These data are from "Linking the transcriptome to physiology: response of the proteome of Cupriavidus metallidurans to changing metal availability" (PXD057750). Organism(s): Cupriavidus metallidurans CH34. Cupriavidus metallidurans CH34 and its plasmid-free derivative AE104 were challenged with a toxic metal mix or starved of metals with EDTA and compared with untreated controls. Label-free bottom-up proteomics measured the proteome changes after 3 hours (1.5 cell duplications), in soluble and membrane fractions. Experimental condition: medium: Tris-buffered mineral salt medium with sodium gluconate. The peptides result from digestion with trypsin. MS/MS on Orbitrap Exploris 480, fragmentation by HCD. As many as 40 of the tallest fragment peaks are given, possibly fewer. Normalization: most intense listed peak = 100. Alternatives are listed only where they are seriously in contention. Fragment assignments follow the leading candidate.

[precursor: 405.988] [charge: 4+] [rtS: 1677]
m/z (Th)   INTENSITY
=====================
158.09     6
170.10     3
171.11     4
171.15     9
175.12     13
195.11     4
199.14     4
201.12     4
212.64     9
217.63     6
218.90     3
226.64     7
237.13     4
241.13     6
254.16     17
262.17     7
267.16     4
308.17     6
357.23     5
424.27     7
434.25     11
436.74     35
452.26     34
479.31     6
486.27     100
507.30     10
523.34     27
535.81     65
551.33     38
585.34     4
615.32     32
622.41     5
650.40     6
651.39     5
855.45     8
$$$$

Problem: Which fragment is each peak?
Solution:
175.12  y1+ +R
615.32  y6+
308.17  y6++
436.74  y8++ +TR
486.27  y9++ +V
535.81  y10++ +V
585.34  y11++ +V
254.16  b2+ +PR
452.26  b4+ +PT
226.64  b4++
551.33  b5+ +V
650.40  b6+ +V
158.09  y1-NH3+
855.45  y8-NH3+
237.13  b2-NH3+
434.25  b4-H2O+
217.63  b4-H2O++
267.16  b5-H2O++
424.27  a4+
523.34  a5+
171.15  VV-CO internal
199.14  VV internal
201.12  TV internal
357.23  VTR internal

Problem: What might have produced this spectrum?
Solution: PRPTVVVTRPAGQSR (0.99)